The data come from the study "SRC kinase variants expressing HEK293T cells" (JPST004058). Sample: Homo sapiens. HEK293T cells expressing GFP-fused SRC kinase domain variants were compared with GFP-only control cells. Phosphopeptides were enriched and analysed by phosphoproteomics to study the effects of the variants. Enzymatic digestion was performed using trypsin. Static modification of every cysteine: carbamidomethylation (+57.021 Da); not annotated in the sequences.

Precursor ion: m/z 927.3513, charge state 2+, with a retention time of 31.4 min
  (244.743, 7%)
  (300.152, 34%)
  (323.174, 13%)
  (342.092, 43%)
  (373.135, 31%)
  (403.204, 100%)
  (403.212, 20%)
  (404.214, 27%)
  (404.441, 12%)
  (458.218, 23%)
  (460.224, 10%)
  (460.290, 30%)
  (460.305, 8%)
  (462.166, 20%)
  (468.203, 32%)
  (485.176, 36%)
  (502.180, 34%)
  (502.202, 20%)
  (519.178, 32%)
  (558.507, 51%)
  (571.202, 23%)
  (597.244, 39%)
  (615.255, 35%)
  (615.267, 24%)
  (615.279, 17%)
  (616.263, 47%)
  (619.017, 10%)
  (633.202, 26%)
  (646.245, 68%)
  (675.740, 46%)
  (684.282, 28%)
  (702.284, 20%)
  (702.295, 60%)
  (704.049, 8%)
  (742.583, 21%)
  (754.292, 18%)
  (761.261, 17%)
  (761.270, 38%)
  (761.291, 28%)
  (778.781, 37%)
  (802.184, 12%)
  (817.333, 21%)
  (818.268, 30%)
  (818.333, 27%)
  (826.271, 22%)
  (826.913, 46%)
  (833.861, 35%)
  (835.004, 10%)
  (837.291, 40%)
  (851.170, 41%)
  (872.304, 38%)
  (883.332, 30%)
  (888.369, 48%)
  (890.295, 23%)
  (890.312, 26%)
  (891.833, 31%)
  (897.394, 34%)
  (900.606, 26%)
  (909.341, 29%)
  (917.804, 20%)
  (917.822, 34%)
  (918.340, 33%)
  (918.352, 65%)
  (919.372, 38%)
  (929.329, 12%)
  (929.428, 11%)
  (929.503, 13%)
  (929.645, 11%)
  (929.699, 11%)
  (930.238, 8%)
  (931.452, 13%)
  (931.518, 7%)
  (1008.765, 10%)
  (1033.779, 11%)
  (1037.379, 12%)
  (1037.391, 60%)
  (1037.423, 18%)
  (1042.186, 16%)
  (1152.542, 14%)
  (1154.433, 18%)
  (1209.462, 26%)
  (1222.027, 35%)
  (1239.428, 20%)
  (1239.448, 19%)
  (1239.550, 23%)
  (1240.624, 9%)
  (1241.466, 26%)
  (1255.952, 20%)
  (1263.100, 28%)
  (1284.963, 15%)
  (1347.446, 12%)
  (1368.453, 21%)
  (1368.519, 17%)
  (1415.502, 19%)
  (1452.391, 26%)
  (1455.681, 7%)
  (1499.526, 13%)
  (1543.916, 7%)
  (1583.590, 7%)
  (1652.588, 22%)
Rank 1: ALDGEESDFEDY[Phospho]PMR
Assignment confidence: near certain
Competing matches: none
Calculated mass: 1852.6863 Da; Error: +1.0 ppm; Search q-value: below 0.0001; Protein match: Spindle and kinetochore-associated protein 3 (SKA3, Q8IX90); Residues: 28-42; Species: Homo sapiens; Stretches of unproven order: L2-D3, G4-E6, P13-R15
Fragment annotation:
m/z 403.212: y3+ +PMR
m/z 646.245: y4+ +Y[Phospho]
m/z 761.270: y5+ +D
m/z 890.312: y6+ +E
m/z 1037.379: y7+ +F
m/z 1239.448: y9+ +SD
m/z 891.833: y14++
m/z 300.152: b3+ +ALD
m/z 615.267: b6+ +GEE
m/z 702.295: b7+ +S
m/z 817.333: b8+ +D
m/z 872.304: y6-H2O+
m/z 675.740: y10-H2O++
m/z 883.332: y14-NH3++
m/z 468.203: b5-H2O+
m/z 597.244: b6-H2O+
m/z 684.282: b7-H2O+
m/z 918.340: precursor-H2O++